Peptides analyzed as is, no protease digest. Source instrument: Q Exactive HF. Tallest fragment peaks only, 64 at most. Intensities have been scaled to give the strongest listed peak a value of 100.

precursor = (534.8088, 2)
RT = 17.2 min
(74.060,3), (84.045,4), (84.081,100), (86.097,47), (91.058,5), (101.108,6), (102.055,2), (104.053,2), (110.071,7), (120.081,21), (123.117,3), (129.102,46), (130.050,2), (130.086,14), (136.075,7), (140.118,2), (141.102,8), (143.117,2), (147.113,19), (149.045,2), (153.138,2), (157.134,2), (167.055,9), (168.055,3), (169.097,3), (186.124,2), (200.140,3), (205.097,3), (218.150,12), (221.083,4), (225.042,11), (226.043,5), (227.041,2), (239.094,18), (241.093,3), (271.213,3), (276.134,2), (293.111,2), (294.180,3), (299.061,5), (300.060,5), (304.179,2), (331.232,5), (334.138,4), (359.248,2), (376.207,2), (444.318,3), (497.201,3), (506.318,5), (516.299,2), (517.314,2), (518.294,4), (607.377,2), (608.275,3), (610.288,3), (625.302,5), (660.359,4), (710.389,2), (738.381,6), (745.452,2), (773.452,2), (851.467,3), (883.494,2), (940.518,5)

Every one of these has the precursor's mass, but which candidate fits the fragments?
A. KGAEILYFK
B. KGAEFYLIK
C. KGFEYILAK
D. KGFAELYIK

Answer: C

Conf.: 0.99
Labelled peaks: 84.045 -> immonium E-18, 84.081 -> immonium K-17, 86.097 -> immonium L/I, 101.108 -> a1, 102.055 -> immonium E, 120.081 -> immonium F, 129.102 -> y1-18, 130.086 -> y1-17, 136.075 -> immonium Y, 147.113 -> y1, 169.097 -> b2-17, 186.124 -> b2, 200.140 -> y2-18, 218.150 -> y2, 331.232 -> y3, 334.138 -> int GFE, 444.318 -> y4, 497.201 -> int GFEY, 607.377 -> y5, 608.275 -> b5-17, 625.302 -> b5, 710.389 -> a6, 738.381 -> b6, 851.467 -> b7, 883.494 -> y7, 940.518 -> y8